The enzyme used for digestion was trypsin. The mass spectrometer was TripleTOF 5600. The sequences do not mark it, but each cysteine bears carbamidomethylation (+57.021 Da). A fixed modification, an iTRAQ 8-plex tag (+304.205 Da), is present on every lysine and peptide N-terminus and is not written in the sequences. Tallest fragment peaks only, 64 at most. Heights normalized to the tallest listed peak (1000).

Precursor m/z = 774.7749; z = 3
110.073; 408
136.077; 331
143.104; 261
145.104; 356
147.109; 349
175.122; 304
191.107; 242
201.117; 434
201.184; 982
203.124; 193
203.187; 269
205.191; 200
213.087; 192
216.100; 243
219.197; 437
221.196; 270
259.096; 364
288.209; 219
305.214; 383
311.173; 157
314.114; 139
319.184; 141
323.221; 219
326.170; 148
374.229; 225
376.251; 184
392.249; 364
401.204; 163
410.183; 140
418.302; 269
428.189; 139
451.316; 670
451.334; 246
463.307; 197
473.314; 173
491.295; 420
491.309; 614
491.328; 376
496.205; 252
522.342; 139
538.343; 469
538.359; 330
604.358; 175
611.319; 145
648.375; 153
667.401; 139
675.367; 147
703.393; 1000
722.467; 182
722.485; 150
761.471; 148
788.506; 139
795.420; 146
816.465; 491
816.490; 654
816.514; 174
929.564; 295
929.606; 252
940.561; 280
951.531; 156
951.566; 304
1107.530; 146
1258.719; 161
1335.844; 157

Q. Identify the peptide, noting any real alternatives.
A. SVPDIISQNINDALSK (prob. 0.99)

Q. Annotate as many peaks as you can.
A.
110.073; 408 ?
136.077; 331 ?
143.104; 261 ?
145.104; 356 ?
147.109; 349 ?
175.122; 304 ?
191.107; 242 ?
201.117; 434 ?
201.184; 982 ?
203.124; 193 ?
203.187; 269 ?
205.191; 200 ?
213.087; 192 ?
216.100; 243 ?
219.197; 437 ?
221.196; 270 ?
259.096; 364 ?
288.209; 219 ?
305.214; 383 cleaved tag
311.173; 157 ?
314.114; 139 ?
319.184; 141 ?
323.221; 219 ?
326.170; 148 int(PDI)
374.229; 225 ?
376.251; 184 ?
392.249; 364 b1
401.204; 163 ?
410.183; 140 ?
418.302; 269 ?
428.189; 139 ?
451.316; 670 y1
451.334; 246 ?
463.307; 197 a2
473.314; 173 ?
491.295; 420 ?
491.309; 614 b2
491.328; 376 ?
496.205; 252 ?
522.342; 139 ?
538.343; 469 y2
538.359; 330 ?
604.358; 175 ?
611.319; 145 ?
648.375; 153 ?
667.401; 139 ?
675.367; 147 ?
703.393; 1000 b4
722.467; 182 y4
722.485; 150 ?
761.471; 148 ?
788.506; 139 ?
795.420; 146 ?
816.465; 491 b5
816.490; 654 ?
816.514; 174 ?
929.564; 295 b6
929.606; 252 ?
940.561; 280 ?
951.531; 156 y6
951.566; 304 ?
1107.530; 146 ?
1258.719; 161 b9
1335.844; 157 ?

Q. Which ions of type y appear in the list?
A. y1, y2, y4 and y6.

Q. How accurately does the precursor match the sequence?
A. The calculated m/z is 774.7757, so the error is -1.0 ppm.

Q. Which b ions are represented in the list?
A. b1, b2, b4, b5, b6 and b9.

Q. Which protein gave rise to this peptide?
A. Putative stilbene synthase 2 (P20077), residues 194 to 209 (shared; other genes: 34).